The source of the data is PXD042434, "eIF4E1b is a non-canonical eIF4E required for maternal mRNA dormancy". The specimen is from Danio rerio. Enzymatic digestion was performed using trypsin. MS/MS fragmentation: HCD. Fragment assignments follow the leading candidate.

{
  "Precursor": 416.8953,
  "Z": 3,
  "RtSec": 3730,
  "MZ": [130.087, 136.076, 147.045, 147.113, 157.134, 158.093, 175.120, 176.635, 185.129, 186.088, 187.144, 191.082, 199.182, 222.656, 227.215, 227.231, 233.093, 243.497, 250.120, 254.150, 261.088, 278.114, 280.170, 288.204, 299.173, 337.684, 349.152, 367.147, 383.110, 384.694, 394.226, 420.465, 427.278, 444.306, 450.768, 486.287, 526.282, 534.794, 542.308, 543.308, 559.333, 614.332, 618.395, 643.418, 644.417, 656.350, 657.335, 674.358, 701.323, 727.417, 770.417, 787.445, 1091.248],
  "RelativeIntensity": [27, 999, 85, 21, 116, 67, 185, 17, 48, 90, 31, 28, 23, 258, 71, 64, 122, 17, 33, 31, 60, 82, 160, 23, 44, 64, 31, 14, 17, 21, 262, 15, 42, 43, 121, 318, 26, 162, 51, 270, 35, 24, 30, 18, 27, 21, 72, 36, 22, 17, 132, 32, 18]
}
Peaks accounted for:
136.08 imm(Y)
157.13 int AI-CO
158.09 y1-NH3
175.12 y1
185.13 int AI
186.09 int NA
222.66 y3++
250.12 a2
261.09 b2-NH3
278.11 b2
280.17 y4++
299.17 int NAI
337.68 y5++
349.15 b3
394.23 y6++
427.28 y3-NH3
444.31 y3
450.77 y7++
486.29 y8++
534.79 y9-NH3++
542.31 y4-NH3
543.31 y9++
559.33 y4
656.35 y5-H2O
657.34 y5-NH3
674.36 y5
770.42 y6-NH3
787.45 y6
Possible peptides:
#1 YNAILDDLRR: 99%
Formula: C54H89N17O17 | Calculated monoisotopic mass: 1247.6622 Da | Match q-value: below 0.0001 | Protein match: Keratin, type I cytoskeletal 18b (krt18b, Q6PHE4) | Residues: 137-146 | Species: Danio rerio